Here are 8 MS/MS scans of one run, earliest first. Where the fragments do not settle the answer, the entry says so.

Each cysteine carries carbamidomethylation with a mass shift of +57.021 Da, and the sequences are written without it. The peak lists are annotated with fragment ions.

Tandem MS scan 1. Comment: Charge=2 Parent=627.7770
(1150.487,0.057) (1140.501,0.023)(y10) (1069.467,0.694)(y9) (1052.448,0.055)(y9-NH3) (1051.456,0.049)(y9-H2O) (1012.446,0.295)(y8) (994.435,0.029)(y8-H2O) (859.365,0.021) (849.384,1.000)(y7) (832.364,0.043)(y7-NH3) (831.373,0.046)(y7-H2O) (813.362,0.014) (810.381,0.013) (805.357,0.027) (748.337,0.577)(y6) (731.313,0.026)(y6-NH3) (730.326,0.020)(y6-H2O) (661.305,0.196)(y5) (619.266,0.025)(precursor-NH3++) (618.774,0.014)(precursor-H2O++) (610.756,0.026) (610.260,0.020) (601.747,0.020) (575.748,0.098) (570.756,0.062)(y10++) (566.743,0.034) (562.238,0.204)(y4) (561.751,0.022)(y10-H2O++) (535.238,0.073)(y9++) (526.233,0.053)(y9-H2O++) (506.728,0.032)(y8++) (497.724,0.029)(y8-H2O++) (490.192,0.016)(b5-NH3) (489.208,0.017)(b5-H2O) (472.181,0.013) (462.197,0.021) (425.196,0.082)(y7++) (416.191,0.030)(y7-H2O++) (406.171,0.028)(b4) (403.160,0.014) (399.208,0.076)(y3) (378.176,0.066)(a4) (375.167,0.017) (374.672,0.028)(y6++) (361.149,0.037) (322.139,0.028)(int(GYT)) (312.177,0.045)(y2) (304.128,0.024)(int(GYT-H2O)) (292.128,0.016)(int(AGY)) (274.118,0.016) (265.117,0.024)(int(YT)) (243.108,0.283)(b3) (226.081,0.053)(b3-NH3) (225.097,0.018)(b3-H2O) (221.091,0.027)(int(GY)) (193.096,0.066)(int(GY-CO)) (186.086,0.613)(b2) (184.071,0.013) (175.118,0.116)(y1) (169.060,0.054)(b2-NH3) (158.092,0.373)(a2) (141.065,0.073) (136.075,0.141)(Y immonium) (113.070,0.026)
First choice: NAGYTSVM[+31.9898]SHR (good)

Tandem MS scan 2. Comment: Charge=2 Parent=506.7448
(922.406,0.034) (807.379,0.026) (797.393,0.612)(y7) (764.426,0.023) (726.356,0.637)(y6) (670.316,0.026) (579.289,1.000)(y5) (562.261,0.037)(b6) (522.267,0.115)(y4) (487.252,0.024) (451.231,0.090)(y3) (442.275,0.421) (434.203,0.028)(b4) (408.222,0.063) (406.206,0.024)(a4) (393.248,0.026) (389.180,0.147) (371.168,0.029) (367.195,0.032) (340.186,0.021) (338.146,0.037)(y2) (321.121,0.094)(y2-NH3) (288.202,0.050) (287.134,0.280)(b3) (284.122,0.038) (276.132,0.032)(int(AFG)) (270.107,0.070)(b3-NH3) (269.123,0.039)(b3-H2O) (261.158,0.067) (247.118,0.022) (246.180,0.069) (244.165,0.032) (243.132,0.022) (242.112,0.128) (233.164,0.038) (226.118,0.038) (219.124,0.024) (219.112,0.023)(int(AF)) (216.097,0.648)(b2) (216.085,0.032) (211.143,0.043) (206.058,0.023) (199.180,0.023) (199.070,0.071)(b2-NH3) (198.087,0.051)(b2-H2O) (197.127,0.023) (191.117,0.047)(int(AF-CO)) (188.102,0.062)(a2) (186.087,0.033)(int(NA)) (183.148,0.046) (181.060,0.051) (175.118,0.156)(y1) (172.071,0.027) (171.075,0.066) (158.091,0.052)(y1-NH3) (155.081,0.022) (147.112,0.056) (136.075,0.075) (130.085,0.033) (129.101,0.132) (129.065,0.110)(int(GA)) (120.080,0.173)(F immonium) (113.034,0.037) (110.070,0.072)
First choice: TNAFGAIM[+31.9898]R (good)

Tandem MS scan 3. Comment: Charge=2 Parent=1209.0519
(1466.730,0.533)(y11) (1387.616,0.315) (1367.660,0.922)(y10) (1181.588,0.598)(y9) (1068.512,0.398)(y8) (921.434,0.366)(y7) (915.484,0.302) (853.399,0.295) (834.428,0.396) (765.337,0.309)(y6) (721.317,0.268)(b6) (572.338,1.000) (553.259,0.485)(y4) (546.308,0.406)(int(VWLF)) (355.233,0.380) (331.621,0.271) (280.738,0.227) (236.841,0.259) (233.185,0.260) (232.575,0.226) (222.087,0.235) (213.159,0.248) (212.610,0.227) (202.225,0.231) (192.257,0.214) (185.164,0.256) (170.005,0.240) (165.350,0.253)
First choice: AYKDENNDVWLFRPDENYK at M+1 (tentative); AYKDENN[+0.9840]DVWLFRPDENYK (speculative); AYKDEN[+0.9840]NDVWLFRPDENYK (speculative)
Either deamidation, or the instrument picked a heavier isotope.

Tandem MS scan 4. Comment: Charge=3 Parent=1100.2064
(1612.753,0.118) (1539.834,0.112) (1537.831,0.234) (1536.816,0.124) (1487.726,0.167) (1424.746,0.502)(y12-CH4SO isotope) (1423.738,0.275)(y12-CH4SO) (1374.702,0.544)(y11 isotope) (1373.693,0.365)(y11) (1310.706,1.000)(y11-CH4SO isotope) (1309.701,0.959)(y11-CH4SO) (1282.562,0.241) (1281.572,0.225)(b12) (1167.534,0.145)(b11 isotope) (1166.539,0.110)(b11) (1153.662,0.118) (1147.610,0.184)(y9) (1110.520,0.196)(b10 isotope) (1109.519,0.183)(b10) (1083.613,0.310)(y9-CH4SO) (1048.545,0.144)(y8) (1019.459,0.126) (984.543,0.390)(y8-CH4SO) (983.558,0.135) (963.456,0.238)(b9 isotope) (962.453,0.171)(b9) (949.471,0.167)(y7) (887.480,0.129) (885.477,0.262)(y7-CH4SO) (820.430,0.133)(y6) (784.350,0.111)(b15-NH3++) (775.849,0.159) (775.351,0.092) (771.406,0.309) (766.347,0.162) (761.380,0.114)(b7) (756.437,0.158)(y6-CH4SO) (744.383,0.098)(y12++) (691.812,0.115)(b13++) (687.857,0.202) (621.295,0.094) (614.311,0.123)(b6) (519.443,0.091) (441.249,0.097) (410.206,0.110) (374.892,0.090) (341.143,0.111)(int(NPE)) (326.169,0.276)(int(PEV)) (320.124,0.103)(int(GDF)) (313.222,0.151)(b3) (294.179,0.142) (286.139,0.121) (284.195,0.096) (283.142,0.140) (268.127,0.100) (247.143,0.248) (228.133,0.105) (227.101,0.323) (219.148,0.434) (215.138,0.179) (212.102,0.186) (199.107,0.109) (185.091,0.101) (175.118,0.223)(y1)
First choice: KIAEGDFSNFGDTTTLLNPEVVEQIM[+15.9949]KER at M+1 (firm)

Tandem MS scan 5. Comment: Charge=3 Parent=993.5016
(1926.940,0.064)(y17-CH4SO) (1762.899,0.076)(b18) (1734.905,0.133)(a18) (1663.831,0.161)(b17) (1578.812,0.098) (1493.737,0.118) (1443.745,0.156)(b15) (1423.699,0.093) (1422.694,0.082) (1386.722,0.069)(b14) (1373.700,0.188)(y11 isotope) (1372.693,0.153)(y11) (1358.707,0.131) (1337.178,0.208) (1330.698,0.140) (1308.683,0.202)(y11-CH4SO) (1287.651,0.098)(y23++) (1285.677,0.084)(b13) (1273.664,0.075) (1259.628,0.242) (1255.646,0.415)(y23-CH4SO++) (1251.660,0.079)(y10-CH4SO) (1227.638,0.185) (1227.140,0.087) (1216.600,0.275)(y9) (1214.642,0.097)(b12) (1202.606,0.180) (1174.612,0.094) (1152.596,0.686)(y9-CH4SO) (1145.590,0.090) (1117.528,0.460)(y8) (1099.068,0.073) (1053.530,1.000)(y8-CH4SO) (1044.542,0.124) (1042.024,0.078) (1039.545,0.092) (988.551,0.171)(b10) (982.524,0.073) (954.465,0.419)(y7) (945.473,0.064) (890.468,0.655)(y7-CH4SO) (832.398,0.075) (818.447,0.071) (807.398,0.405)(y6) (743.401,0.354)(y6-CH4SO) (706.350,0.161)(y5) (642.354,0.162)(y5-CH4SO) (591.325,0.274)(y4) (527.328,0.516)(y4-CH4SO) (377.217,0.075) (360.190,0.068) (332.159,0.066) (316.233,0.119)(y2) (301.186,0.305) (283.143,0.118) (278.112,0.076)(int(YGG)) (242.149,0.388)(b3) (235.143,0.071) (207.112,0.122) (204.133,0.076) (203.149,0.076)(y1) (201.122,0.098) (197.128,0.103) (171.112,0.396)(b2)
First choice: GLAYGGSLIRPEATGYGVVYFTDQM[+15.9949]LR[+28.0313] (good)

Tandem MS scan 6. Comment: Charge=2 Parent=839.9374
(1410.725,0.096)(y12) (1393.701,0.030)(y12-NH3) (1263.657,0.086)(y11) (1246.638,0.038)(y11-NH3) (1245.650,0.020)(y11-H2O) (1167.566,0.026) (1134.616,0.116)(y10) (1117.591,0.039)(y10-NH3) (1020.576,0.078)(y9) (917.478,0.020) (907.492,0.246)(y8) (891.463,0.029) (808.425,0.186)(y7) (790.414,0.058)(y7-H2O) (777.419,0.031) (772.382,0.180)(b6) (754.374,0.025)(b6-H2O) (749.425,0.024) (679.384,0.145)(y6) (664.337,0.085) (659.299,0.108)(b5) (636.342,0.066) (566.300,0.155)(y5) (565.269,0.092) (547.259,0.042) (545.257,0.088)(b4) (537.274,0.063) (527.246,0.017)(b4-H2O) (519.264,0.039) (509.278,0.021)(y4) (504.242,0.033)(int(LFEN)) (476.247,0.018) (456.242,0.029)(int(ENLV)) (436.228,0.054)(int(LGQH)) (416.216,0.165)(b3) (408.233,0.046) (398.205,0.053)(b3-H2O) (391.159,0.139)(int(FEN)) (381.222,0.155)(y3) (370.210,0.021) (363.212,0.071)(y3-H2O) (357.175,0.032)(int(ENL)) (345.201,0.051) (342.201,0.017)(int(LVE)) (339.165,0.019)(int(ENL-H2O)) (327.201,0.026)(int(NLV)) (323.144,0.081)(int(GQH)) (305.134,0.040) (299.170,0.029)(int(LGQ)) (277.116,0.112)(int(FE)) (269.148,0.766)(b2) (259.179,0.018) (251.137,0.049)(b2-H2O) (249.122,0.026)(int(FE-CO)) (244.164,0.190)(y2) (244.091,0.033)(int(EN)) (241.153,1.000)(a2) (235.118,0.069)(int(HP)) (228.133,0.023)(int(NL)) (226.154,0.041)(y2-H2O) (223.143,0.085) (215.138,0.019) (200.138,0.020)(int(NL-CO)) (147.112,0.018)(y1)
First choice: [+26.0157]-ELFENLVELGQHPK (good)

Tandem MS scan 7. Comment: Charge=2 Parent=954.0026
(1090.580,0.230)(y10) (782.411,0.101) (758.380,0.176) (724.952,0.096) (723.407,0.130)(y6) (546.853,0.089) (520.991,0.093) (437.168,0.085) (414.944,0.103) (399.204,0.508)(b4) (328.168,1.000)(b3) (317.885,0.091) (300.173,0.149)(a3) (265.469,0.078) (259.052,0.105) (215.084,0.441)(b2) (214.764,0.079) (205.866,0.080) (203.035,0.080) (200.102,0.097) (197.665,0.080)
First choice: [+26.0157]-MGLALGFTPGNVNYIVSK (tentative)

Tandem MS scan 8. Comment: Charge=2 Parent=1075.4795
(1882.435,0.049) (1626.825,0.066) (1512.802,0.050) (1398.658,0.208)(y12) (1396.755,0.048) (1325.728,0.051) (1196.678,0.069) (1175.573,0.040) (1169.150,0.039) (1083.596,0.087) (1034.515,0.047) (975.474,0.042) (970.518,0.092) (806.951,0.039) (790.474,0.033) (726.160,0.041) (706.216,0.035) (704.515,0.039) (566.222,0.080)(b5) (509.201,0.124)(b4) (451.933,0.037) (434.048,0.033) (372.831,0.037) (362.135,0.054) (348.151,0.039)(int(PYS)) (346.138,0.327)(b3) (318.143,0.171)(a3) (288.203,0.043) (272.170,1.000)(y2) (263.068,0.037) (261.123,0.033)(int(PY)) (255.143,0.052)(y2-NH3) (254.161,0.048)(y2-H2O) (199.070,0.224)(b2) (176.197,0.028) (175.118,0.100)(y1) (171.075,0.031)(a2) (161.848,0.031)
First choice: [+26.0157]-DGFYGWPYSYFGSIPDPR (tentative)

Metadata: Derived from Flavobacterium johnsoniae UW101. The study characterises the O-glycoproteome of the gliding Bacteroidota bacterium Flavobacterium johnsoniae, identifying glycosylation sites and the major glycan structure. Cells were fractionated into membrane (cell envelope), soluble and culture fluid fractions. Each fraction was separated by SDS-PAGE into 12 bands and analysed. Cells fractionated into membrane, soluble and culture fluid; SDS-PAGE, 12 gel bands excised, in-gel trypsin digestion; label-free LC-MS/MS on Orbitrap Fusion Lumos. Sample conditions: strain: UW101; material: soluble fraction; extract: SDS-PAGE gel bands, trypsin digest. Proteins were digested with trypsin. Source instrument: Orbitrap Fusion Lumos.